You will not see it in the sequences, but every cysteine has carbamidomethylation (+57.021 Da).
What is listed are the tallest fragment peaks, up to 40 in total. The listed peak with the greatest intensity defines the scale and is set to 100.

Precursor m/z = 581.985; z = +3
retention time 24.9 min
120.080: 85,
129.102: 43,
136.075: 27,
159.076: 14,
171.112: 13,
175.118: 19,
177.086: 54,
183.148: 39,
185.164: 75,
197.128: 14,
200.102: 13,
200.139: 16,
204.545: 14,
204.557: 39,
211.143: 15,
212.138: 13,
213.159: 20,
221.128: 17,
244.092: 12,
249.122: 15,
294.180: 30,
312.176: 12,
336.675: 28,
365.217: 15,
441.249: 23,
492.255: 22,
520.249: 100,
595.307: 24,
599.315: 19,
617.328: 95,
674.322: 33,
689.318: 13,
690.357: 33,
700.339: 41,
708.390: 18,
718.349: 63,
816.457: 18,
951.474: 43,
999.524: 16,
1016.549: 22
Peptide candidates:
1. DRTFPTPIAKPPVFTG | high, 90%
PTMs: none | Molecular formula: C82H126N20O22 | Explained intensity: 59% | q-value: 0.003 | Cleavage: one end was not made by the enzyme
Peak labels: b4 (520.249); y6 (617.328); Imm-F (120.080); b6 (718.349); y2 (177.086); b6-18 (700.339); int(PI-28) (183.148); a6 (690.357); int(PPV) (294.180); int(PPVF) (441.249); a4 (492.255); y6-18 (599.315); y8 (816.457); int(TF-28) (221.128); int(AK) (200.139); b9 (999.524); int(PI) (211.143); int(TF) (249.122); y2-18 (159.076); int(PV) (197.128)

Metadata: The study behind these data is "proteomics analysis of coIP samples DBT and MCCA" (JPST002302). The specimen is from Mus musculus. Experimental condition: treatment: anti-DBT antibody pull-down. Protease for the digest: trypsin. Instrument = Q Exactive; fragmentation = HCD.